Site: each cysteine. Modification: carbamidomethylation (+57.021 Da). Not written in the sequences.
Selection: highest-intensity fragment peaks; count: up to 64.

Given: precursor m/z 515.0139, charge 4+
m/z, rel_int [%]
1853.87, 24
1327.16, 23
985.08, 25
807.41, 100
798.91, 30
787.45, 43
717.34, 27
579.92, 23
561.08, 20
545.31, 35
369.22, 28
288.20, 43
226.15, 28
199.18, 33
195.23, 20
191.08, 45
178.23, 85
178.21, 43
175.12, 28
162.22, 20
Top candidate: MSPKPELTEEQK(gg)QEIR (0.85)
Precursor error: +0.3 ppm
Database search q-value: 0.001
From protein: Centrin-2 (CETN2, P41208)
Residues: 19-34
Neutral mass: 2056.026 Da
Peak identities:
y1: 175.12
a2: 191.08
int(PK): 226.15
y2: 288.20
y4: 545.31
y5: 787.45
y12-NH3 2+: 798.91
y12 2+: 807.41

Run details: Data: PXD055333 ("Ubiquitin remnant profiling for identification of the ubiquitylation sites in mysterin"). Sample from Homo sapiens. Experimental condition: strain: HEK293T; material: cells; extract: K-ε-GG ubiquitin remnant peptide enrichment. Digestion: trypsin. Fragment spectra were generated by HCD and measured on Orbitrap Fusion Lumos.